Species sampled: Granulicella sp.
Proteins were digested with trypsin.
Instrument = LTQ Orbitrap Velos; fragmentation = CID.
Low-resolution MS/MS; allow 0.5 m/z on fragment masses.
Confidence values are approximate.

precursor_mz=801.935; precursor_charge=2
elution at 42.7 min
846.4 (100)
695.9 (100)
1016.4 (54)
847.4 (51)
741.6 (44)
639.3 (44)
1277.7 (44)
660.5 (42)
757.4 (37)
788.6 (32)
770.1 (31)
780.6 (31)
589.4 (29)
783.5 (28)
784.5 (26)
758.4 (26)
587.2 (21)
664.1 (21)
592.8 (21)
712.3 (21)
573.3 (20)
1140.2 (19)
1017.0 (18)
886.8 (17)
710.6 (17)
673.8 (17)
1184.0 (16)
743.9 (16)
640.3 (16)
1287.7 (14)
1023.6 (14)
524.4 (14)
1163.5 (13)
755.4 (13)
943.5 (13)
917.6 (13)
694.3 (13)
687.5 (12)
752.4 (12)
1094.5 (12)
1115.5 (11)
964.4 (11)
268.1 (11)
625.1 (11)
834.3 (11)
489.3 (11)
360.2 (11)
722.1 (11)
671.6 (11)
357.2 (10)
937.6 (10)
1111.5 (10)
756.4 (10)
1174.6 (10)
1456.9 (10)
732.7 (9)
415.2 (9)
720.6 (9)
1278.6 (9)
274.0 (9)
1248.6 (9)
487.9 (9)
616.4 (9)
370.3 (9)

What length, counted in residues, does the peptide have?
15 residues in total.

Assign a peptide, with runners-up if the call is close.
IVINM[+15.9949]GLGEATQNVK (99%)

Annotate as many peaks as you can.
846.4 = y8, 695.9 = y13²⁺, 1016.4 = y10, 847.4 = y8 iso1, 639.3 = y12²⁺, 1277.7 = y12, 660.5 = y6, 757.4 = b7, 589.4 = y5, 587.2 = b5, 1163.5 = y11, 943.5 = b9, 1115.5 = b11, 360.2 = y3, 1456.9 = b14, 1278.6 = y12 iso1, 616.4 = a6

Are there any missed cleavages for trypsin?
Zero missed sites.

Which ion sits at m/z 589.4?
Identity of m/z 589.4: y5 - the last 5 residues (TQNVK), charge 1+.

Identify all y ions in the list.
y3, y5, y6, y8, y10, y11, y12 and y13.